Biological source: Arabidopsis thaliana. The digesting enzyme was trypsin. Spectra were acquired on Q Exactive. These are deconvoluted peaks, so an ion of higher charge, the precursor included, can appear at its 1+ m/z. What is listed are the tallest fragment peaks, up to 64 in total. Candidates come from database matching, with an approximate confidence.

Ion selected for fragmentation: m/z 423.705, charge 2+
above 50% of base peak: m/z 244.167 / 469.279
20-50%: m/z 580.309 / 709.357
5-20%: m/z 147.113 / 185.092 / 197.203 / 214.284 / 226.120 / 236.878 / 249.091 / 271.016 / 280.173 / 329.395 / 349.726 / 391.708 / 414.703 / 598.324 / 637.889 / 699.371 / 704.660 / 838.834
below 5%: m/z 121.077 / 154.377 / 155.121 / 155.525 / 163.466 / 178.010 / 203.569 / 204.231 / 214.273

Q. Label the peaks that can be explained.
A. [(147.113, "y1"), (244.167, "y2"), (469.279, "y4"), (598.324, "y5"), (699.371, "y6"), (249.091, "b2"), (580.309, "y5-H2O"), (185.092, "b2-CH4SO"), (391.708, "precursor-CH4SO 2+"), (414.703, "precursor-H2O 2+"), (226.120, "int. PQ")]

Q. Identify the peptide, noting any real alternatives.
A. M[Oxidation]TEPQPK, probability 99%

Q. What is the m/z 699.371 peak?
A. m/z 699.371 corresponds to y6, i.e. the last 6 residues (TEPQPK), charge 1+.